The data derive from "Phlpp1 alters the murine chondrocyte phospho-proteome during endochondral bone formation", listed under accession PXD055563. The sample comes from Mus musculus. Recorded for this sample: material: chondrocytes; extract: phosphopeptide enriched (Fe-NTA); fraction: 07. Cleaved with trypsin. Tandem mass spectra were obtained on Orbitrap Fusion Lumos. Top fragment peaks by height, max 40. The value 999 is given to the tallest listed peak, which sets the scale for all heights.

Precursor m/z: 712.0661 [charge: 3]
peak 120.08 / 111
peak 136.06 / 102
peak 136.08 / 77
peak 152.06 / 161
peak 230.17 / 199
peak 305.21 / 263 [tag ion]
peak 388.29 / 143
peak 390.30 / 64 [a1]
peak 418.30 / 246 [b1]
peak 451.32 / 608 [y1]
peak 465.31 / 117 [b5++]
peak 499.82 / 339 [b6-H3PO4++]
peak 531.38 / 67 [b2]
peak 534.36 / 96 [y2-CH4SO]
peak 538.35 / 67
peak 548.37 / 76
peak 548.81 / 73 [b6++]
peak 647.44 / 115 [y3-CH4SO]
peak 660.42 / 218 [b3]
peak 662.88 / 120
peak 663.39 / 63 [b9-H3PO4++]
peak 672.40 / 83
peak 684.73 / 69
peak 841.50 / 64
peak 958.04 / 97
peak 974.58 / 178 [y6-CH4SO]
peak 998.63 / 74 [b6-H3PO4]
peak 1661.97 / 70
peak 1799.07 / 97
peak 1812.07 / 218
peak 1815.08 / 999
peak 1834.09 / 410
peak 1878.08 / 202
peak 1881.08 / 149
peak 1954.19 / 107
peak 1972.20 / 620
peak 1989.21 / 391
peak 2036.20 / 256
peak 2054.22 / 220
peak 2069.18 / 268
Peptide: [+304.2071]-LLELRS[+79.9663]PTELM[+15.9949]K[+304.2071] [99%]
Elemental formula: C79[13C]14H163N18[15N]4O29PS
Error: -0.0 ppm
Intensity explained: 32%
Protein's organism: Mus musculus
Precursor neutral mass: 2133.176 Da